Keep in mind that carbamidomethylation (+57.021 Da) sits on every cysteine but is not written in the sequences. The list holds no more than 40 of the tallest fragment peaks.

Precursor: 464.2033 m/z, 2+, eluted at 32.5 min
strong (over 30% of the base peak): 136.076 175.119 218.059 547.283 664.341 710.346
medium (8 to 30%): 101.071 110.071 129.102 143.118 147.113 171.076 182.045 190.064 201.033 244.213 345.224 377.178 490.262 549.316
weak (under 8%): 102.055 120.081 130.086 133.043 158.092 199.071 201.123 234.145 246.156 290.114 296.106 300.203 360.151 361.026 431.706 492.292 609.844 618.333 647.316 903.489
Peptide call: GCYGISDR (confidence 0.99)
Monoisotopic mass: 926.3916 Da | Cleavages seen: 5 of 7 | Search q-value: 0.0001 | Protein: AIG1 family protein, putative (EHI_180390, C4M288) | Position in protein: 44-51 | Protein's organism: Entamoeba histolytica | Stretches of unproven order: G1-C2, S6-D7
Assigned peaks: imm C(cam) 133.043 | imm Y 136.076 | y1-NH3 158.092 | y1 175.119 | a2 190.064 | internal-IS 201.123 | b2 218.059 | y3-NH3 360.151 | y3 377.178 | y4 490.262 | y5 547.283 | y6 710.346

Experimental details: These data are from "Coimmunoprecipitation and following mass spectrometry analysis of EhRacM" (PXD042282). Organism(s): Entamoeba histolytica HM-1:IMSS. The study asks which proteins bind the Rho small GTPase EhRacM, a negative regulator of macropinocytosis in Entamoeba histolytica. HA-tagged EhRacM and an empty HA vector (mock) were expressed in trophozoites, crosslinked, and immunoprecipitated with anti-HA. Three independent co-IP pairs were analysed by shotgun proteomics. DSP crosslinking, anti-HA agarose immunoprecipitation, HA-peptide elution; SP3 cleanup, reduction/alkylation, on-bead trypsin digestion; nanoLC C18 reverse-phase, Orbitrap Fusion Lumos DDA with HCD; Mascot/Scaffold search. Sample conditions: strain: HM-1:IMSS; material: trophozoites; genotype: empty vector (pEhEx-HA mock); treatment: DSP crosslinking; medium: BIS medium; extract: anti-HA co-immunoprecipitation eluate. Proteins were digested with trypsin. The mass spectrometer was Orbitrap Fusion Lumos.